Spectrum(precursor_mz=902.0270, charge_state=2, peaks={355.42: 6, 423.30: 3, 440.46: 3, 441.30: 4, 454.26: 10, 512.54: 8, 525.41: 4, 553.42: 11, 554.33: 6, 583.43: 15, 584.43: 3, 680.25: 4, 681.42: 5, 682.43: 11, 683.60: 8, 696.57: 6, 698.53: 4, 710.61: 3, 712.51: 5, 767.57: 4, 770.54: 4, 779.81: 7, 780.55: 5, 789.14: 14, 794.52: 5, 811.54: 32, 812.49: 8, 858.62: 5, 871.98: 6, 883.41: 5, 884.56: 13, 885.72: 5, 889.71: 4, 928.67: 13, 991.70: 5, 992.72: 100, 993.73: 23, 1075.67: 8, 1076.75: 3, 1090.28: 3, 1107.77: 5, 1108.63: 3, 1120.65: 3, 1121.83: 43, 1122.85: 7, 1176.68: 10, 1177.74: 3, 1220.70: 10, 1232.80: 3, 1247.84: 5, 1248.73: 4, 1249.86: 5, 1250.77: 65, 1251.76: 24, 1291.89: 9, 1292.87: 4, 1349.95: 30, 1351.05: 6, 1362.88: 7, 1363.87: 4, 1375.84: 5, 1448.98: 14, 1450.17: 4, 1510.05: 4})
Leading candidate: LLQVVEEPQALAAFLR[Label:13C(6)]
Chance of being right: 99%
Elemental formula: C77[13C]6H137N21O23
Mass error: -0.2 ppm
Matched intensity: 76%
Bonds covered: 12 of 15
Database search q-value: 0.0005
Protein match: Glutamate-rich WD repeat-containing protein 1 (GRWD1, Q9BQ67)
Location: 183-198
Species: Homo sapiens
Neutral mass: 1802.039 Da
Residues whose order the peaks leave open: P8-Q9, L15-R16
Ion assignments: 355.42 [b3], 423.30 [y3-H2O], 441.30 [y3], 454.26 [b4], 512.54 [y4], 525.41 [a5], 553.42 [b5], 583.43 [y5], 584.43 [y5 M+1], 682.43 [b6], 696.57 [y6], 767.57 [y7], 789.14 [y14 2+], 794.52 [b7-NH3], 811.54 [b7], 812.49 [b7 M+1], 992.72 [y9], 993.73 [y9 M+1], 1107.77 [b10], 1108.63 [b10 M+1], 1121.83 [y10], 1122.85 [y10 M+1], 1220.70 [b11], 1232.80 [y11-H2O], 1250.77 [y11], 1251.76 [y11 M+1], 1291.89 [b12], 1292.87 [b12 M+1], 1349.95 [y12], 1351.05 [y12 M+1], 1362.88 [b13], 1363.87 [b13 M+1], 1448.98 [y13], 1450.17 [y13 M+1], 1510.05 [b14]

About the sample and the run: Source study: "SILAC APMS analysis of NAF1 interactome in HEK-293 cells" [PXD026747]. Sample from Homo sapiens. Affinity purification of GFP-tagged H/ACA RNP proteins (NAF1, NHP2, GAR1) from inducible HEK293 cells with SILAC labelling against control cells without the tagged protein. The aim is to map the interactome and the assembly intermediates of box H/ACA RNPs. Experimental condition: strain: Flp-In T-REx 293; material: cells; time: 3 h induction. The peptides come from proteins digested with trypsin. The spectra were recorded on LTQ Orbitrap Elite. Fragment m/z values are accurate only to about 0.5.